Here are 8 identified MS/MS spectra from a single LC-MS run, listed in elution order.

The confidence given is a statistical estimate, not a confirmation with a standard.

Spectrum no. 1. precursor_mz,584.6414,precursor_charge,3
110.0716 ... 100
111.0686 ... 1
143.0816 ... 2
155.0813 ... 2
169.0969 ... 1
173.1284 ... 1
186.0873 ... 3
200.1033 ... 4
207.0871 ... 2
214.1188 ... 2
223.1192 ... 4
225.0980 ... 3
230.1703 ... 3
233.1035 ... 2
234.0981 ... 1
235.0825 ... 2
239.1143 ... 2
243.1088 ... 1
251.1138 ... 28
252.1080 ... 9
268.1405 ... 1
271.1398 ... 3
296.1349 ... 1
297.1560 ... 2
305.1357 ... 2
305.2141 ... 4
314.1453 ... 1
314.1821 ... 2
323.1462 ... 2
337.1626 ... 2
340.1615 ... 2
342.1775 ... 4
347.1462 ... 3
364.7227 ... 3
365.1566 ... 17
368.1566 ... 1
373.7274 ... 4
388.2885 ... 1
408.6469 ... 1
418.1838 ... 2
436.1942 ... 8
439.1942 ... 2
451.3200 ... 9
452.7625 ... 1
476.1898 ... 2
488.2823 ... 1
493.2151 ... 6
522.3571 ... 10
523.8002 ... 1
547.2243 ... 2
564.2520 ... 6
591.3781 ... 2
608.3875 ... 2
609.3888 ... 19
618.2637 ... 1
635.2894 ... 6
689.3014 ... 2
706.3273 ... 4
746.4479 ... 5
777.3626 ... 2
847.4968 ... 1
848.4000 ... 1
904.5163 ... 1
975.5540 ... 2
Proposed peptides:
1. [+42.0106]-AHNAGAAAAAGTHSAK[+304.2071] | very strong
Calculated mass: 1750.9035 Da | Precursor mass error: -0.7 ppm | Intensity explained: 90% | Cleavages seen: 14 of 15
Peak identities: 110.0716 -> imm H | 143.0816 -> AA internal | 186.0873 -> NA internal | 200.1033 -> AGA internal | 207.0871 -> HS-18 internal | 214.1188 -> AAA internal | 223.1192 -> a2 | 225.0980 -> HS internal | 233.1035 -> b2-18 | 239.1143 -> TH internal | 243.1088 -> NAG internal | 251.1138 -> b2 | 252.1080 -> HN internal | 271.1398 -> AGAA internal | 296.1349 -> GTH internal | 305.2141 -> cleaved tag | 314.1453 -> NAGA internal | 323.1462 -> HNA internal | 337.1626 -> a3 | 347.1462 -> b3-18 | 364.7227 -> y4-18^2 | 365.1566 -> b3 | 373.7274 -> y4^2 | 418.1838 -> b4-18 | 436.1942 -> b4 | 451.3200 -> y1 | 452.7625 -> y6^2 | 476.1898 -> b5-17 | 488.2823 -> y7^2 | 493.2151 -> b5 | 522.3571 -> y2 | 523.8002 -> y8^2 | 547.2243 -> b6-17 | 564.2520 -> b6 | 591.3781 -> y3-18 | 609.3888 -> y3 | 618.2637 -> b7-17 | 635.2894 -> b7 | 689.3014 -> b8-17 | 706.3273 -> b8 | 746.4479 -> y4 | 777.3626 -> b9 | 847.4968 -> y5 | 848.4000 -> b10 | 904.5163 -> y6 | 975.5540 -> y7

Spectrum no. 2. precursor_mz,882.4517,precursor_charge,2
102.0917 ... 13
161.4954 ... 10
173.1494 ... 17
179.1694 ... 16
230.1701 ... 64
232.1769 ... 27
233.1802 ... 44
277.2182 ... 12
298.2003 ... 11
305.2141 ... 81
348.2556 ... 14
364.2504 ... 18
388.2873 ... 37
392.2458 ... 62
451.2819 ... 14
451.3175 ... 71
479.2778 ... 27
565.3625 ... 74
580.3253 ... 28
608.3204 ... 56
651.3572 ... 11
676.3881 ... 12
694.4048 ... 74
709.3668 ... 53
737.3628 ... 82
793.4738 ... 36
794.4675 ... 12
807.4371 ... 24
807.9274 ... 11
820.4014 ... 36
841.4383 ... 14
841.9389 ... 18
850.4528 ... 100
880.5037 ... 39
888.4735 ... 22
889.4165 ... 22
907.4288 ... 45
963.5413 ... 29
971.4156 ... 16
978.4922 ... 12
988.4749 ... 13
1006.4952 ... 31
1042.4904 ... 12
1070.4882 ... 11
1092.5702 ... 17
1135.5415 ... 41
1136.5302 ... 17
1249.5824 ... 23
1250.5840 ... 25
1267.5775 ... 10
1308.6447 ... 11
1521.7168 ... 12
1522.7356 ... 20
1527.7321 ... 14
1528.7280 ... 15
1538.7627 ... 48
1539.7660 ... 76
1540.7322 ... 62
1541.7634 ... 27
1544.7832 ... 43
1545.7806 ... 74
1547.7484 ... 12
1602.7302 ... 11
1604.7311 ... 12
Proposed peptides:
1. [+304.2071]-SSEEM[+15.9949]SVENK[+304.2071] | very strong
Calculated mass: 1762.8904 Da | Precursor mass error: -0.9 ppm | Intensity explained: 53% | Cleavages seen: 9 of 9
Peak identities: 305.2141 -> cleaved tag | 364.2504 -> a1 | 392.2458 -> b1 | 451.2819 -> a2 | 451.3175 -> y1 | 479.2778 -> b2 | 565.3625 -> y2 | 580.3253 -> a3 | 608.3204 -> b3 | 676.3881 -> y3-18 | 694.4048 -> y3 | 709.3668 -> a4 | 737.3628 -> b4 | 793.4738 -> y4 | 820.4014 -> b5-64 | 850.4528 -> precursor-64^2 | 880.5037 -> y5 | 907.4288 -> b6-64 | 963.5413 -> y6-64 | 1006.4952 -> b7-64 | 1070.4882 -> b7 | 1135.5415 -> b8-64 | 1249.5824 -> b9-64 | 1250.5840 -> b9-64 M+1

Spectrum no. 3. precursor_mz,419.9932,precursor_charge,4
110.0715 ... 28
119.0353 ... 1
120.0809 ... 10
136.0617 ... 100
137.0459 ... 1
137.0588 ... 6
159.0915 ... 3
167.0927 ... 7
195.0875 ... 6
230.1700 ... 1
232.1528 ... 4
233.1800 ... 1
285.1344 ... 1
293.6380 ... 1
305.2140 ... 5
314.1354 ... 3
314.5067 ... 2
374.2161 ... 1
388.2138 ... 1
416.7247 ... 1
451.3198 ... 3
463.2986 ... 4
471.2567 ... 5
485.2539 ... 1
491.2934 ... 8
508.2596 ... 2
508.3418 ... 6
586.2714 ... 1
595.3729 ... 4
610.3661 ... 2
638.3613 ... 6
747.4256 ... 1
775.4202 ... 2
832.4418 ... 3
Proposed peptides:
1. [+304.2071]-WFHGHLSGK[+304.2071] | very strong
Calculated mass: 1675.9444 Da | Precursor mass error: -0.4 ppm | Intensity explained: 39% | Cleavages seen: 8 of 8
Peak identities: 110.0715 -> imm H | 120.0809 -> imm F | 159.0915 -> imm W | 305.2140 -> cleaved tag | 388.2138 -> b3^2 | 416.7247 -> b4^2 | 451.3198 -> y1 | 463.2986 -> a1 | 485.2539 -> b5^2 | 491.2934 -> b1 | 508.3418 -> y2 | 595.3729 -> y3 | 610.3661 -> a2 | 638.3613 -> b2 | 747.4256 -> a3 | 775.4202 -> b3 | 832.4418 -> b4

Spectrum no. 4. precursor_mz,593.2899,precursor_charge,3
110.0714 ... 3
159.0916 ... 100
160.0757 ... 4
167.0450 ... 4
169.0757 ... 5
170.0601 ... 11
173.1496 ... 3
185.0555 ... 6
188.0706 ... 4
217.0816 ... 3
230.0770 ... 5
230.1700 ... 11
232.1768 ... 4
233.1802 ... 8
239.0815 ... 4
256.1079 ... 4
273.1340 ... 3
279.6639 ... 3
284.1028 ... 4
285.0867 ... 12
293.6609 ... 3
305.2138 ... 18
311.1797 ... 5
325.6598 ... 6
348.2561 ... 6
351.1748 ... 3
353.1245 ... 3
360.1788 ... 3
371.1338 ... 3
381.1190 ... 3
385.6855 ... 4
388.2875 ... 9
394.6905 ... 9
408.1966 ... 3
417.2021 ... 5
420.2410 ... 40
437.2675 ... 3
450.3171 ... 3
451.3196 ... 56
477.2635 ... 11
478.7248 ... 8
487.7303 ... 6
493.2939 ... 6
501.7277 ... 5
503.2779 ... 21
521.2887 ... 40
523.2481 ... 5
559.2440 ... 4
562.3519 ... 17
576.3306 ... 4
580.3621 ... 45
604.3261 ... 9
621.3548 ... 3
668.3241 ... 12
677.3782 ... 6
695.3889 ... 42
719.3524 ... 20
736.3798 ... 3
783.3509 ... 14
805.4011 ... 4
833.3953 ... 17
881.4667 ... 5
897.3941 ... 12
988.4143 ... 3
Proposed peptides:
1. [+304.2071]-DTM[+15.9949]DNWDEK[+304.2071] | very strong
Calculated mass: 1776.8486 Da | Precursor mass error: -0.4 ppm | Intensity explained: 69% | Cleavages seen: 8 of 8
Peak identities: 159.0916 -> imm W | 230.0770 -> DN internal | 305.2138 -> cleaved tag | 420.2410 -> b1 | 451.3196 -> y1 | 493.2939 -> a2 | 503.2779 -> b2-18 | 521.2887 -> b2 | 562.3519 -> y2-18 | 580.3621 -> y2 | 604.3261 -> b3-64 | 668.3241 -> b3 | 677.3782 -> y3-18 | 695.3889 -> y3 | 719.3524 -> b4-64 | 783.3509 -> b4 | 833.3953 -> b5-64 | 881.4667 -> y4 | 897.3941 -> b5

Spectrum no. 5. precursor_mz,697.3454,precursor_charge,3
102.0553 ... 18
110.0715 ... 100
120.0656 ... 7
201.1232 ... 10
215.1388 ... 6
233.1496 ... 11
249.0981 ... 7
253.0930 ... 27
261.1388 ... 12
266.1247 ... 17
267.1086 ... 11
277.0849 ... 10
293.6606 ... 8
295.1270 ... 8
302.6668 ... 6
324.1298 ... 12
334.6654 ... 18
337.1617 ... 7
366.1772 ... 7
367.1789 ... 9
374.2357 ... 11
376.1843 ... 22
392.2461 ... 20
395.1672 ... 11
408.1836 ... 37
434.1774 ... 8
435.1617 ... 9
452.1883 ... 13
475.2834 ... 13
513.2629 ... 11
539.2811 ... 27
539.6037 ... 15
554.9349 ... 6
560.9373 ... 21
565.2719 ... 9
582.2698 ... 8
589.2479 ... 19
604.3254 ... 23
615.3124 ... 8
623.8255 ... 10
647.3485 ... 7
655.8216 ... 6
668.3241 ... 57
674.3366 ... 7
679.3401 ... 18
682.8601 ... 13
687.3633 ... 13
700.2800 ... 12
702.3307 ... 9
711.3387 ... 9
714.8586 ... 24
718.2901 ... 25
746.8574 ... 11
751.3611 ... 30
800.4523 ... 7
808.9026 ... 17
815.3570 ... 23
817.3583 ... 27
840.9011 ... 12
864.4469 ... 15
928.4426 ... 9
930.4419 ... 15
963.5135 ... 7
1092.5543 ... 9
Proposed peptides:
1. [+304.2071]-SM[+15.9949]EM[+15.9949]LVEHQAHDILT | very strong
Calculated mass: 2089.0145 Da | Precursor mass error: -0.0 ppm | Intensity explained: 45% | Cleavages seen: 9 of 14
Peak identities: 102.0553 -> y1-18 | 110.0715 -> imm H | 120.0656 -> y1 | 215.1388 -> y2-18 | 233.1496 -> y2 | 324.1298 -> AHD internal | 337.1617 -> HQA internal | 366.1772 -> VEH internal | 392.2461 -> b1 | 395.1672 -> EHQ internal | 452.1883 -> QAHD internal | 475.2834 -> b2-64 | 539.2811 -> b2 | 604.3254 -> b3-64 | 668.3241 -> b3 | 702.3307 -> b9-18^2 | 711.3387 -> b9^2 | 746.8574 -> b10^2 | 751.3611 -> b4-64 | 815.3570 -> b4 | 864.4469 -> b5-64 | 928.4426 -> b5 | 963.5135 -> b6-64 | 1092.5543 -> b7-64

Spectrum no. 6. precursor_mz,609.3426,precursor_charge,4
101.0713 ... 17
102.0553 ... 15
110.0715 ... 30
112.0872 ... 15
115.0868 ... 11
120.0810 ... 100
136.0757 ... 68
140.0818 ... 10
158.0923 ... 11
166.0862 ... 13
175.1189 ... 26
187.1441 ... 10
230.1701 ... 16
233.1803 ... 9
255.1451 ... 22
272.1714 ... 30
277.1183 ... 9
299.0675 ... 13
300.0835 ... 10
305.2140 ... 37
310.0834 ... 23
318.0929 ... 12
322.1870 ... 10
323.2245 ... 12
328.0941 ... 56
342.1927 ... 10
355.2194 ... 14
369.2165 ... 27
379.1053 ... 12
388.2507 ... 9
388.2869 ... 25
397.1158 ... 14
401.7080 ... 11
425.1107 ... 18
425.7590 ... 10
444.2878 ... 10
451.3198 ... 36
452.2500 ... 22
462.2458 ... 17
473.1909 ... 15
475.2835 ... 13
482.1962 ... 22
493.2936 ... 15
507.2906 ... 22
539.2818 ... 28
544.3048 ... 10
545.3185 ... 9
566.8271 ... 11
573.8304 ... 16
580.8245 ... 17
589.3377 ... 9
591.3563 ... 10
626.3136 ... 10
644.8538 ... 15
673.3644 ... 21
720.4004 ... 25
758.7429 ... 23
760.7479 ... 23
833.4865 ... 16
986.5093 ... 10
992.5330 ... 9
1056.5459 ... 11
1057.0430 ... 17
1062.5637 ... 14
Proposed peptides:
1. [+304.2071]-RFELYFQGPSSNK[+304.2071]PR | very strong
Calculated mass: 2433.3414 Da | Precursor mass error: -0.0 ppm | Intensity explained: 44% | Cleavages seen: 8 of 14
Peak identities: 101.0713 -> imm Q | 102.0553 -> imm E | 112.0872 -> imm R-17 | 120.0810 -> imm F | 136.0757 -> imm Y | 158.0923 -> y1-17 | 175.1189 -> y1 | 255.1451 -> y2-17 | 272.1714 -> y2 | 305.2140 -> cleaved tag | 369.2165 -> b3^2 | 425.7590 -> b4^2 | 507.2906 -> b5^2 | 545.3185 -> y7^2 | 573.8304 -> y8^2 | 580.8245 -> b6^2 | 591.3563 -> b2-17 | 644.8538 -> b7^2 | 673.3644 -> b8^2 | 720.4004 -> b3-17 | 833.4865 -> b4-17

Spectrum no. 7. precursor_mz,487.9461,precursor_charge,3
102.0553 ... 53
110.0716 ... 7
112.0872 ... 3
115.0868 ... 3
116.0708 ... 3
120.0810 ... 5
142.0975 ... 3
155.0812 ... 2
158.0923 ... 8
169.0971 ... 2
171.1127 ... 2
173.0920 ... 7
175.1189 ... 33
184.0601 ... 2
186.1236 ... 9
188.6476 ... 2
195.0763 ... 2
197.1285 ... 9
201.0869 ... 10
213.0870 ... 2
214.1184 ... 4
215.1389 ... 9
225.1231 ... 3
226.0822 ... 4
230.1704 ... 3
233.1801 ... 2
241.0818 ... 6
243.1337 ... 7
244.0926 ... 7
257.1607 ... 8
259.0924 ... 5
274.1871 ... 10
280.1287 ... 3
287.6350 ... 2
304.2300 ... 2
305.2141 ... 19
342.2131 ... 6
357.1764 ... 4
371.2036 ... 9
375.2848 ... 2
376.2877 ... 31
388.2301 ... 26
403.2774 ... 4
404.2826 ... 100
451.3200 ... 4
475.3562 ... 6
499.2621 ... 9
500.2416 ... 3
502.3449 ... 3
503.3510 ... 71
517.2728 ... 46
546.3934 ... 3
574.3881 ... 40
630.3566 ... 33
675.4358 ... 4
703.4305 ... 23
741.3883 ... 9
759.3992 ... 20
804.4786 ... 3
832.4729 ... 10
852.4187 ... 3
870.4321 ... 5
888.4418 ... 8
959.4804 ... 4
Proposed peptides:
1. [+304.2071]-VVAEELENVR | very strong
Calculated mass: 1460.8159 Da | Precursor mass error: +0.4 ppm | Intensity explained: 90% | Cleavages seen: 9 of 9
Peak identities: 102.0553 -> imm E | 112.0872 -> imm R-17 | 158.0923 -> y1-17 | 171.1127 -> VA internal | 173.0920 -> AE-28 internal | 175.1189 -> y1 | 186.1236 -> NV-28 internal | 201.0869 -> AE internal | 214.1184 -> NV internal | 215.1389 -> EL-28 internal | 225.1231 -> EL-18 internal | 226.0822 -> EN-18 internal | 241.0818 -> EE-18 internal | 243.1337 -> EL internal | 244.0926 -> EN internal | 257.1607 -> y2-17 | 259.0924 -> EE internal | 274.1871 -> y2 | 305.2141 -> cleaved tag | 357.1764 -> LEN internal | 371.2036 -> y3-17 | 376.2877 -> a1 | 388.2301 -> y3 | 404.2826 -> b1 | 475.3562 -> a2 | 499.2621 -> y4-18 | 500.2416 -> y4-17 | 503.3510 -> b2 | 517.2728 -> y4 | 546.3934 -> a3 | 574.3881 -> b3 | 630.3566 -> y5 | 675.4358 -> a4 | 703.4305 -> b4 | 741.3883 -> y6-18 | 759.3992 -> y6 | 804.4786 -> a5 | 832.4729 -> b5 | 870.4321 -> y7-18 | 888.4418 -> y7 | 959.4804 -> y8

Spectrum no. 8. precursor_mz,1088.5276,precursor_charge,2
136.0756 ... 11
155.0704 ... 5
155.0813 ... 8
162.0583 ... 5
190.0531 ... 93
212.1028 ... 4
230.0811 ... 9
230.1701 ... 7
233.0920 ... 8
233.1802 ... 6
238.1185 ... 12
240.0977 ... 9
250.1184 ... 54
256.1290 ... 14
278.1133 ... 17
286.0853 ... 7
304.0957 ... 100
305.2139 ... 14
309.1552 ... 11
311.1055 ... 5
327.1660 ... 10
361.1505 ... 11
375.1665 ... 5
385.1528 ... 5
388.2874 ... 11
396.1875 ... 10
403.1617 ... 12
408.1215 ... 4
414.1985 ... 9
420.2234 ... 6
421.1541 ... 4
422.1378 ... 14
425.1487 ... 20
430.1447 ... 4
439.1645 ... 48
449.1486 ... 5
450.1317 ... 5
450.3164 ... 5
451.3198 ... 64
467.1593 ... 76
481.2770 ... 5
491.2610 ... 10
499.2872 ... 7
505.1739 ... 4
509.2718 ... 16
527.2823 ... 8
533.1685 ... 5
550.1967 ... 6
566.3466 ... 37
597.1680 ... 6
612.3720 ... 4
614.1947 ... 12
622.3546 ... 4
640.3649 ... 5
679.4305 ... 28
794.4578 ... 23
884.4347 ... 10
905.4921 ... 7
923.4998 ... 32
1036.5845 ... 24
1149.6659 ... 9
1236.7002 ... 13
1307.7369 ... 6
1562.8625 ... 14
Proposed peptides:
1. [+42.0106]-M[+15.9949]NYM[+15.9949]PGTASLIEDIDK[+304.2071] | very strong
Calculated mass: 2175.0400 Da | Precursor mass error: +0.3 ppm | Intensity explained: 80% | Cleavages seen: 13 of 15
Peak identities: 136.0756 -> imm Y | 155.0813 -> PG internal | 162.0583 -> a1 | 190.0531 -> b1 | 238.1185 -> PGT-18 internal | 240.0977 -> b2-64 | 250.1184 -> NY-28 internal | 256.1290 -> PGT internal | 278.1133 -> NY internal | 286.0853 -> b2-18 | 304.0957 -> b2 | 305.2139 -> cleaved tag | 311.1055 -> YM[+15.9949] internal | 327.1660 -> PGTA internal | 403.1617 -> b3-64 | 414.1985 -> PGTAS internal | 425.1487 -> NYM[+15.9949] internal | 439.1645 -> a3 | 449.1486 -> b3-18 | 450.1317 -> b3-17 | 451.3198 -> y1 | 467.1593 -> b3 | 527.2823 -> PGTASL internal | 550.1967 -> b4-64 | 566.3466 -> y2 | 597.1680 -> b4-17 | 614.1947 -> b4 | 679.4305 -> y3 | 794.4578 -> y4 | 905.4921 -> y5-18 | 923.4998 -> y5 | 1036.5845 -> y6 | 1149.6659 -> y7 | 1236.7002 -> y8 | 1307.7369 -> y9 | 1562.8625 -> y12

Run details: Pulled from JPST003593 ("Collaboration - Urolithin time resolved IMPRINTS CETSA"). In terms of species, the sample is from Homo sapiens. HEK293 cells treated, heat-challenged (IMPRINTS-CETSA), soluble proteins digested, TMT16-labelled, pooled and fractionated offline; fractions analysed by LC-MS/MS on a Q Exactive. Conditions of this sample: strain: HEK293; material: cells; fraction: 2. Cleavage enzyme: trypsin. The instrument was Q Exactive, and the fragmentation method was HCD.